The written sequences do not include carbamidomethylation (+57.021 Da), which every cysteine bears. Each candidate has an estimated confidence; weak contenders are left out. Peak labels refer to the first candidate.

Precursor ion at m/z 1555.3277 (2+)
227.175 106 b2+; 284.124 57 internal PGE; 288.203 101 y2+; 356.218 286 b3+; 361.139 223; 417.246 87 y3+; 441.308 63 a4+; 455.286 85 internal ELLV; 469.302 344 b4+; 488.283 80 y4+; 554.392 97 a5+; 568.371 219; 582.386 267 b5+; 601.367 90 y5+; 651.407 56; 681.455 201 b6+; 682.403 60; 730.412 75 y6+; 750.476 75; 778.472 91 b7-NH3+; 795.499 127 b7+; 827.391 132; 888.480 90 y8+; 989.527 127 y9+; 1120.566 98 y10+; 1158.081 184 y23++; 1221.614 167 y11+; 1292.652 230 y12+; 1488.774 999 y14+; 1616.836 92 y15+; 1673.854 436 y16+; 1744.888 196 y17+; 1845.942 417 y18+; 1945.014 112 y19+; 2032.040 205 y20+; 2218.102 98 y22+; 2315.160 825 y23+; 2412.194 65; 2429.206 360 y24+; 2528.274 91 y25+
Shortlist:
* LLELLVNPGESVTAGQPVATMTSAELAELR, probability 99%
Molecular formula: C135H229N35O46S
Bonds covered: 24 of 29
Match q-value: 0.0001
From protein: Slr6042 protein (slr6042, Q6YRW2)
Protein positions: 98-127
Taxon: Synechocystis sp.
Precursor neutral mass: 3108.641 Da
Order not shown by the fragments: G9-E10, P17-V18, S23-A24, L29-R30

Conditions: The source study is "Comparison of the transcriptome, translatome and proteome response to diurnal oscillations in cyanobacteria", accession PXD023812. The origin of the sample is Synechocystis sp. PCC 6803 substr. GT-I. Sample details: strain: PCC 6803 substrain GT-I; material: cells; medium: BG-11; setting: turbidostat photobioreactor, artificial day-night light regime, 7% CO2. Proteins were proteolysed with trypsin. Run on Q Exactive HF, fragmented with HCD.